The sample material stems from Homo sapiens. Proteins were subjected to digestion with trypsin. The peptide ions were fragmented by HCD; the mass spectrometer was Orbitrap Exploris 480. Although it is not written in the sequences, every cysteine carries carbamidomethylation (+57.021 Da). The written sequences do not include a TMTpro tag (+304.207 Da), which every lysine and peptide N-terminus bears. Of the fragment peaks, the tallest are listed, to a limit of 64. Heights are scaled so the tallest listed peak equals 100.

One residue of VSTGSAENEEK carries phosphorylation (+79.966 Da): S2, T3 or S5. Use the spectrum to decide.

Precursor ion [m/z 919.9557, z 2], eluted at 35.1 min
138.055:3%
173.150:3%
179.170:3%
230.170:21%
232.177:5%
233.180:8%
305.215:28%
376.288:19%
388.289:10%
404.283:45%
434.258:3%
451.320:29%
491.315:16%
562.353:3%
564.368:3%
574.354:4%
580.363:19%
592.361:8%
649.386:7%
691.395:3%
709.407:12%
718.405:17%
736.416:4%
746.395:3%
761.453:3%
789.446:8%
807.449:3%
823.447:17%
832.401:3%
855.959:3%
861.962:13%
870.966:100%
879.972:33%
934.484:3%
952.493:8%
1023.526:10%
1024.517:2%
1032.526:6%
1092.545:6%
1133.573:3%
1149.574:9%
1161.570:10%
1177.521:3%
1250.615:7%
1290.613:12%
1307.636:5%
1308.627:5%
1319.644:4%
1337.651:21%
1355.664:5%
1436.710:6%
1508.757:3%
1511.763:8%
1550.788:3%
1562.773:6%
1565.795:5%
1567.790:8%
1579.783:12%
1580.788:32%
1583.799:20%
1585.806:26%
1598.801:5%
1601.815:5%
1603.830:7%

Localized to S5: VSTGS[+79.9663]AENEEK. What is seen for b(3) at 592.361 and b(4) at 649.386 fits S5 and does not fit T3. The site that agrees with b(2) at 491.315, b(3) at 592.361 and b(4) at 649.386 is S5 and not S2.

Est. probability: 99%
What each peak is: 305.215 tag ion; 376.288 a(1); 404.283 b(1); 451.320 y(1); 491.315 b(2); 562.353 y(2)-H2O; 564.368 a(3); 574.354 b(3)-H2O; 580.363 y(2); 592.361 b(3); 649.386 b(4); 691.395 y(3)-H2O; 709.407 y(3); 718.405 b(5)-H3PO4; 789.446 b(6)-H3PO4; 823.447 y(4); 870.966 parent-H3PO4++; 934.484 y(5)-H2O; 952.493 y(5); 1023.526 y(6); 1032.526 b(8)-H3PO4; 1092.545 y(7)-H3PO4; 1149.574 y(8)-H3PO4; 1161.570 b(9)-H3PO4; 1250.615 y(9)-H3PO4; 1290.613 b(10)-H3PO4; 1337.651 y(10)-H3PO4